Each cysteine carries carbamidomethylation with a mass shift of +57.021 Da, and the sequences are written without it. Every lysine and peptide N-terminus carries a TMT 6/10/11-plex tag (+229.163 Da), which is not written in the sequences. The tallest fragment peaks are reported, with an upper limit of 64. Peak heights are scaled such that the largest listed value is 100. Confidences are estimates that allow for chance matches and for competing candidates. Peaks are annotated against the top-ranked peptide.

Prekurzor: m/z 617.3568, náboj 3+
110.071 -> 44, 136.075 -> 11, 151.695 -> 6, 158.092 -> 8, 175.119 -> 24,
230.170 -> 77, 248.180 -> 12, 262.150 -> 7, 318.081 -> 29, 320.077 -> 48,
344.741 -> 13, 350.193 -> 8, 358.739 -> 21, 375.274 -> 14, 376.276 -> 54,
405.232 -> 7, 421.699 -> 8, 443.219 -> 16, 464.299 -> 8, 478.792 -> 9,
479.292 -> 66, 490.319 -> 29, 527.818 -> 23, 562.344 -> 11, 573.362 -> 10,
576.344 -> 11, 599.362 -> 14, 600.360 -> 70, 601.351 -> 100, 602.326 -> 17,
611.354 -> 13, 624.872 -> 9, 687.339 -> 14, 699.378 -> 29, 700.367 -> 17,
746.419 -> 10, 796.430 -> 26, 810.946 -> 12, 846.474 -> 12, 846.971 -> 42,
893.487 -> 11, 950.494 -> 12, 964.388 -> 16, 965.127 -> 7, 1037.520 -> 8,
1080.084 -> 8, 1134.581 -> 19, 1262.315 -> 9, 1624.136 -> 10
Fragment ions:
- y(1) +R, 175.119
- y(2) +S, 262.150
- y(6), 602.326
- y(7) +P, 699.378
- y(7) 2+, 350.193
- y(8) +P, 796.430
- y(9) +P, 893.487
- y(12) +PSG, 1134.581
- b(2) 2+ +EK, 358.739
- b(5) 2+ +PSG, 479.292
- b(6) 2+ +P, 527.818
- b(7) 2+ +P, 576.344
- b(8) 2+ +P, 624.872
- y(1)-NH3, 158.092
- p-H2O 3+, 611.354
- intact tag, 230.170
Proposed peptide: EKPSGPPPPTAASR
P(correct): 0.99
Modified residues: only the fixed ones; Elemental formula: C76[13C]8H138N20[15N]2O24; Theoretical neutral mass: 1849.0463 Da; Error: +1.2 ppm; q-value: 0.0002; Source protein: Rho GTPase activating protein 31 (ARHGAP31, A0A8V1A8E2); Residues: 585-598; Stretches of unproven order: E1-K2, P3-G5, P9-A12

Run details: The sample originates from Gallus gallus. Sample conditions: strain: specific-pathogen-free chicken; material: bursa of Fabricius; fraction: 5. Protein cleavage by trypsin. Spectra were acquired by HCD fragmentation; the instrument was Q Exactive Plus.